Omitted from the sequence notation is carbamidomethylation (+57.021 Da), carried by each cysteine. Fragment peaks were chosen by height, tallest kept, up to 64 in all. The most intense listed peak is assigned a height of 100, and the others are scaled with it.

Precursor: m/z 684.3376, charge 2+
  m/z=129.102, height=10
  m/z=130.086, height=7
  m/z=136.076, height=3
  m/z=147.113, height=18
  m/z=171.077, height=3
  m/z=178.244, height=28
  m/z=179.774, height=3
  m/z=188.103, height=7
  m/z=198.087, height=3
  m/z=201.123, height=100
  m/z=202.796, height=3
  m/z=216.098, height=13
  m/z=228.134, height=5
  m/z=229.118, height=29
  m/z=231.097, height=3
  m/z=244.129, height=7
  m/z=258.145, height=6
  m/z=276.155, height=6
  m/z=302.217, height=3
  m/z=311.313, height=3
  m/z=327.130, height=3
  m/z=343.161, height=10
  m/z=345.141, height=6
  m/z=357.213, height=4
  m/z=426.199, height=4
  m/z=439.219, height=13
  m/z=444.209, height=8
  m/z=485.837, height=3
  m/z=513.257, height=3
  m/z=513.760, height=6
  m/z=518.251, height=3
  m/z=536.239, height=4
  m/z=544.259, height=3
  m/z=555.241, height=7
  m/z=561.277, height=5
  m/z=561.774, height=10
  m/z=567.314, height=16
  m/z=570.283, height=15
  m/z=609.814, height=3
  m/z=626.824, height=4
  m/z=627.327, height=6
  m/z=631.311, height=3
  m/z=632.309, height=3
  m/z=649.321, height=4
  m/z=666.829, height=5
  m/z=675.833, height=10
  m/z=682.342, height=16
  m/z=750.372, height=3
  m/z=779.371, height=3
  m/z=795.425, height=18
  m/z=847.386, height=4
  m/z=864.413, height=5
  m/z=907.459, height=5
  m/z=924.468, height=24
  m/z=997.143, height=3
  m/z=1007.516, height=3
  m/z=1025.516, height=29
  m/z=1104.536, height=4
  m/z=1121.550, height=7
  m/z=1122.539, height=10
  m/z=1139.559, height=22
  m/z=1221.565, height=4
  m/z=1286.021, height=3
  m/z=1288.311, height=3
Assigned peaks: 129.102: y1-H2O, 130.086: y1-NH3, 136.076: Y immonium, 147.113: y1, 188.103: int NT-CO, 198.087: int NT-H2O, 201.123: a2, 216.098: int NT, 228.134: int LN, 229.118: b2, 231.097: int TE, 244.129: int DK, 258.145: y2-H2O, 276.155: y2, 327.130: int NTE-H2O, 343.161: b3, 345.141: int NTE, 357.213: int IDK, 426.199: b4-H2O, 439.219: y3, 444.209: b4, 513.257: y8++, 536.239: int DKYE, 555.241: b5-H2O, 561.277: y9-H2O++, 561.774: y9-NH3++, 567.314: y4, 570.283: y9++, 626.824: y10++, 627.327: y10++ isotope, 682.342: y5, 795.425: y6, 924.468: y7, 1025.516: y8, 1121.550: y9-H2O, 1122.539: y9-NH3, 1139.559: y9, 1221.565: b10
Peptide: DLNTEIDKYEK - 99%
Modified residues: none
Elemental formula: C59H94N14O23
Precursor error: -0.7 ppm
Matched intensity: 79%
Bonds covered: 10 of 10
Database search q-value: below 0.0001
Neutral mass: 1366.661 Da

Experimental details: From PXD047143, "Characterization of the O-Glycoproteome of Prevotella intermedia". Taxon: Prevotella intermedia ATCC 25611 = DSM 20706. Experimental condition: strain: ATCC 25611. The digest was prepared with trypsin. Spectra were acquired on Orbitrap Fusion Lumos.